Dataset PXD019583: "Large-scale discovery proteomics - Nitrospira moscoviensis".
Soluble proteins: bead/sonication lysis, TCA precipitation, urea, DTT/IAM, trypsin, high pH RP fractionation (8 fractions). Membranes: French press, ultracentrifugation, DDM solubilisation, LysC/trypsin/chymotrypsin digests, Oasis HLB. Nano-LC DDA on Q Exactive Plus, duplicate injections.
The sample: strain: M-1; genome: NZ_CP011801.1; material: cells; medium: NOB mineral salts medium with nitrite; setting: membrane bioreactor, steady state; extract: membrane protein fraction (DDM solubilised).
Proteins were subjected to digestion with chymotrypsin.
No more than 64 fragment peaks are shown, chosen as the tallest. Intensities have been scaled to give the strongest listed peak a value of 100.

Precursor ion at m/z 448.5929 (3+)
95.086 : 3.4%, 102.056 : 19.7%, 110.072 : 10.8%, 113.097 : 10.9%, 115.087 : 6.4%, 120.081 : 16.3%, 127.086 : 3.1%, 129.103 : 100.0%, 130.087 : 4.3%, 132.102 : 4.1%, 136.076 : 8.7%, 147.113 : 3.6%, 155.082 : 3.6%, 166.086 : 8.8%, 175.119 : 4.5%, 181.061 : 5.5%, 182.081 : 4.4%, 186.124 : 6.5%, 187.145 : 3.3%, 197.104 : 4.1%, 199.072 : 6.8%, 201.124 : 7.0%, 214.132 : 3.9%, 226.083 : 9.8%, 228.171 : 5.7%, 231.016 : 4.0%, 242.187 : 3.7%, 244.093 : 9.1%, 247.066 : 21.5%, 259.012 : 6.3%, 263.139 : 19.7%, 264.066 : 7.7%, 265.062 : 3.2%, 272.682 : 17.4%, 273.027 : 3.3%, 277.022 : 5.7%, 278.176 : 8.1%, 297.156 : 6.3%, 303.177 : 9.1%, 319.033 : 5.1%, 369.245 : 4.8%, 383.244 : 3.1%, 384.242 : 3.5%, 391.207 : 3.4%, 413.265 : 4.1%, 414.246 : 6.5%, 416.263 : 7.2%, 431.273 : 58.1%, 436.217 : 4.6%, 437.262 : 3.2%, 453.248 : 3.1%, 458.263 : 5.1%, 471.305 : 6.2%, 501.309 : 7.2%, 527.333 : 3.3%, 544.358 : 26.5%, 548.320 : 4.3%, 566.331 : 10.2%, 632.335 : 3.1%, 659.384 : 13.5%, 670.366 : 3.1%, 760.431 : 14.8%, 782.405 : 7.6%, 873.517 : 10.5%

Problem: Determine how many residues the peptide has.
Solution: Peptide length = 12 residues.

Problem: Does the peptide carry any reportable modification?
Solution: No reportable modification.

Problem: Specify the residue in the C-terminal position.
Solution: K (lysine).

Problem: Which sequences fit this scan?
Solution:
- ENVKLTDLGRAK (very high, 99%)

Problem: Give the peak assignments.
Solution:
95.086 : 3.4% none, 102.056 : 19.7% a_1, 110.072 : 10.8% none, 113.097 : 10.9% none, 115.087 : 6.4% none, 120.081 : 16.3% none, 127.086 : 3.1% none, 129.103 : 100.0% y_1-H2O, 130.087 : 4.3% y_1-NH3, 132.102 : 4.1% none, 136.076 : 8.7% none, 147.113 : 3.6% y_1, 155.082 : 3.6% none, 166.086 : 8.8% none, 175.119 : 4.5% none, 181.061 : 5.5% none, 182.081 : 4.4% none, 186.124 : 6.5% none, 187.145 : 3.3% none, 197.104 : 4.1% none, 199.072 : 6.8% none, 201.124 : 7.0% y_2-NH3, 214.132 : 3.9% none, 226.083 : 9.8% b_2-H2O, 228.171 : 5.7% none, 231.016 : 4.0% none, 242.187 : 3.7% none, 244.093 : 9.1% b_2, 247.066 : 21.5% none, 259.012 : 6.3% none, 263.139 : 19.7% none, 264.066 : 7.7% none, 265.062 : 3.2% none, 272.682 : 17.4% y_5++, 273.027 : 3.3% none, 277.022 : 5.7% none, 278.176 : 8.1% none, 297.156 : 6.3% none, 303.177 : 9.1% none, 319.033 : 5.1% none, 369.245 : 4.8% none, 383.244 : 3.1% none, 384.242 : 3.5% none, 391.207 : 3.4% none, 413.265 : 4.1% y_4-H2O, 414.246 : 6.5% y_4-NH3, 416.263 : 7.2% none, 431.273 : 58.1% y_4, 436.217 : 4.6% none, 437.262 : 3.2% y_8++, 453.248 : 3.1% b_4-H2O, 458.263 : 5.1% KLTD internal, 471.305 : 6.2% none, 501.309 : 7.2% y_9++, 527.333 : 3.3% y_5-NH3, 544.358 : 26.5% y_5, 548.320 : 4.3% none, 566.331 : 10.2% b_5-H2O, 632.335 : 3.1% none, 659.384 : 13.5% y_6, 670.366 : 3.1% none, 760.431 : 14.8% y_7, 782.405 : 7.6% b_7-H2O, 873.517 : 10.5% y_8